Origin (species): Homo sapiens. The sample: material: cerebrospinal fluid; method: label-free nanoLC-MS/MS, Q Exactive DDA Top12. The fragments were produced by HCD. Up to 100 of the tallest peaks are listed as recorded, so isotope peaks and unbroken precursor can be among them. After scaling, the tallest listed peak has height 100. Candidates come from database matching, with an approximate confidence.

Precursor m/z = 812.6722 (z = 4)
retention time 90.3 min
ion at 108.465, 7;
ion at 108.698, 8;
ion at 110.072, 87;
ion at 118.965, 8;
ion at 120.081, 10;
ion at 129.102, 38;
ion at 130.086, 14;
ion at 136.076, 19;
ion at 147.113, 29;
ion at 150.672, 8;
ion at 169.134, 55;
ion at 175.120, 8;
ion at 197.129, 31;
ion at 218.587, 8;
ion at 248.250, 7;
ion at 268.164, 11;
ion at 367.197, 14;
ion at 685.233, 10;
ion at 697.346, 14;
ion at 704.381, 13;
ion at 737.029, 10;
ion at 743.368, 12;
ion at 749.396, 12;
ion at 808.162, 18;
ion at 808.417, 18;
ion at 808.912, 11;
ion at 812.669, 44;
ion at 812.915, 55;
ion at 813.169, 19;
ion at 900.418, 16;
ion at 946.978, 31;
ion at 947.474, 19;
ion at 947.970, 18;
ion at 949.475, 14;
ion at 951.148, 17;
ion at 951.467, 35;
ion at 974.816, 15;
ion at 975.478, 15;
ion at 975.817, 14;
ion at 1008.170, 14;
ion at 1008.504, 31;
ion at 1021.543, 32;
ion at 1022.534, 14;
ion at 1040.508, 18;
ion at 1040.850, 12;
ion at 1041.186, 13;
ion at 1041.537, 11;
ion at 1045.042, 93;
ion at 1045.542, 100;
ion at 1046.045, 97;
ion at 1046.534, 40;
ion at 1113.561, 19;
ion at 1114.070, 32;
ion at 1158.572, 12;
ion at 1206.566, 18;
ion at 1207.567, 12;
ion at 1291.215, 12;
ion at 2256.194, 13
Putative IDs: {"KPVAFSDYIHPVC[Carbamidomethyl]LPDRETAASLLQAGYK at M+1": 0.90}
Modifications: carbamidomethylation on C13
Molecular formula: C147H228N38O43S
Monoisotopic mass: 3245.6543 Da
Explained intensity: 61%
From protein: Prothrombin (F2, P00734)
Position in protein: 470-498
Neutral mass: 3246.660 Da (M+1 peak)
Order not fixed by the main ion series: K1-V3, F5-I9, P11-V12, C13-D16, R17-T19, A20-A26, G27-Y28
Labelled peaks:
110.07	immonium H
120.08	immonium F
129.10	y1-H2O
130.09	y1-NH3
136.08	immonium Y
147.11	y1
169.13	internal PV-CO
197.13	internal PV
268.16	internal PVA
367.20	y3
704.38	y13^2
808.16	precursor-NH3^4
808.42	precursor-NH3^4 isotope
946.98	y17^2
947.47	y17^2 isotope
947.97	y17^2 2nd isotope
951.15	y25^3
974.82	y26^3
1021.54	b9
1045.04	y19^2
1045.54	y19^2 isotope
1046.05	y19^2 2nd isotope
1113.56	b19^2
1114.07	b19^2 isotope
1158.57	b10